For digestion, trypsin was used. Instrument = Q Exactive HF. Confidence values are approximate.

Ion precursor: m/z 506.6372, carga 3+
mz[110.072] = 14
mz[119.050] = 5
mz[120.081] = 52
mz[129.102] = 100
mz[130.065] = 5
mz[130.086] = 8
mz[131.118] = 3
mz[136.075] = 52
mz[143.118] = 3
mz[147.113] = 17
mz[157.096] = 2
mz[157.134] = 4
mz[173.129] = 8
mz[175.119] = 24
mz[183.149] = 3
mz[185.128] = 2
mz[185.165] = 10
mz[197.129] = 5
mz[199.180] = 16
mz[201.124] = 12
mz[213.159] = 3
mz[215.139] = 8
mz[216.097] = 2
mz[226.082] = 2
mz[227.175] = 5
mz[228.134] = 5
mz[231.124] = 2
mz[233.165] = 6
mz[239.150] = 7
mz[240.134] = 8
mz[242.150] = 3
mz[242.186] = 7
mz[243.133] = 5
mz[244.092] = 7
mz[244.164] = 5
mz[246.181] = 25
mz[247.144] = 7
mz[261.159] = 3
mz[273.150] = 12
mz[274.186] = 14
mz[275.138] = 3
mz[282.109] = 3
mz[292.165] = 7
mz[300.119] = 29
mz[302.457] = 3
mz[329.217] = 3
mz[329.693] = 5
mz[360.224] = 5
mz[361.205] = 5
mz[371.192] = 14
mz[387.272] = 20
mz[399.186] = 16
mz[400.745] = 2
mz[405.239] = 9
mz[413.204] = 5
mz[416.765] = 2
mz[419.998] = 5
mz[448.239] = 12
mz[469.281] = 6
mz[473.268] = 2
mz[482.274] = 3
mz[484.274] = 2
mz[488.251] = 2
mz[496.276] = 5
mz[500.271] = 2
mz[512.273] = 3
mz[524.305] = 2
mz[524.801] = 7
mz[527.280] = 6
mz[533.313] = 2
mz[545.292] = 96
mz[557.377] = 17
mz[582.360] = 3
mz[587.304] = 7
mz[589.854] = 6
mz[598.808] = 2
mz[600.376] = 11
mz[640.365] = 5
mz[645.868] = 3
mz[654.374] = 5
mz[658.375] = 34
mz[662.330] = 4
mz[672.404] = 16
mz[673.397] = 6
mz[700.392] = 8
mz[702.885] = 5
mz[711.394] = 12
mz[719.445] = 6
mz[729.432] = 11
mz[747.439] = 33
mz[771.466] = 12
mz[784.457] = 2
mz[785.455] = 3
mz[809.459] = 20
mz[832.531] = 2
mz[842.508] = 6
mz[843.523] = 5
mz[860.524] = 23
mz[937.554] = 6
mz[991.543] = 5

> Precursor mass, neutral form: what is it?
1516.890 Da, the result of (m/z minus 1.00728) times 3.

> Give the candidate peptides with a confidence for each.
LKTVSAFILPSDVK, 99%

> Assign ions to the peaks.
120.081 imm F, 129.102 y1-H2O, 130.086 y1-NH3, 147.113 y1, 242.186 b2, 246.181 y2, 273.150 y5++, 282.109 PSD-H2O internal, 300.119 PSD internal, 329.217 KTV internal, 329.693 y6++, 361.205 y3, 399.186 PSDV internal, 413.204 LPSD internal, 448.239 y4, 527.280 y5-H2O, 545.292 y5, 582.360 b6-H2O, 600.376 b6, 640.365 y6-H2O, 658.375 y6, 719.445 a7, 729.432 b7-H2O, 747.439 b7, 771.466 y7, 832.531 a8, 842.508 b8-H2O, 860.524 b8

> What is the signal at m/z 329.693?
That's y6++ at m/z 329.693, in other words the last 6 residues (LPSDVK), charge 2+.

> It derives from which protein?
Alanine--glyoxylate aminotransferase (103316660, A0A7M7M6E8), residues 319 to 332.

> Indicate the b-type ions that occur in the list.
b2, b6, b7 and b8.

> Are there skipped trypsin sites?
1: after K2.